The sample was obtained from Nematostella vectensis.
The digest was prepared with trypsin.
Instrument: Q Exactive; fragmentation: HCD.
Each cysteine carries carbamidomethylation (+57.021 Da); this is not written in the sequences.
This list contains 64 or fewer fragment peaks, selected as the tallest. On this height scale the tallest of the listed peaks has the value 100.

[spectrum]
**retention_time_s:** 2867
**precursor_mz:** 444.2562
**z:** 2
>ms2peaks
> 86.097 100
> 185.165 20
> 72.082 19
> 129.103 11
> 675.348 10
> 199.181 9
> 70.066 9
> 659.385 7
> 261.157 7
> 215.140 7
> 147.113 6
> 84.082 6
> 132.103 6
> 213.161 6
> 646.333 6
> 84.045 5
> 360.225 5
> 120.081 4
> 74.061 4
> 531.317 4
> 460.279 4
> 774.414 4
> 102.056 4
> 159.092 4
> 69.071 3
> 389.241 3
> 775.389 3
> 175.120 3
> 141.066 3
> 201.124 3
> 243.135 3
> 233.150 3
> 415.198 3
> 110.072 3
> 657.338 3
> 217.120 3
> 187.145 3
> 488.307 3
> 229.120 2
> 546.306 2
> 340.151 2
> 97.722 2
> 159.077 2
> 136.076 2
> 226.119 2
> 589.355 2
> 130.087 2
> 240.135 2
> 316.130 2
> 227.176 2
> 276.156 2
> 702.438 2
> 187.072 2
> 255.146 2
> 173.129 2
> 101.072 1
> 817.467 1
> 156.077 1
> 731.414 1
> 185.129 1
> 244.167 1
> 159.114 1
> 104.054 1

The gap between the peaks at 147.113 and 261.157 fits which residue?
Gap: 114.044 | Match: asparagine (N) | Residue mass: 114.043

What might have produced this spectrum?
1. IVEWVNK: very high, 99%

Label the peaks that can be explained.
86.097,immonium L/I
185.165,a2
72.082,immonium V
129.103,y1-H2O
675.348,y5
261.157,y2
147.113,y1
84.082,immonium K-NH3
213.161,b2
84.045,immonium E-H2O
360.225,y3
774.414,y6
102.056,immonium E
159.092,immonium W
201.124,internal VE-CO
415.198,internal VEW
657.338,y5-H2O
229.120,internal VE
546.306,y4
130.087,y1-NH3
316.130,internal EW

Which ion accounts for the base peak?
m/z 86.097 is immonium L/I: the immonium ion of leucine or isoleucine.

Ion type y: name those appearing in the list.
y1, y2, y3, y4, y5 and y6.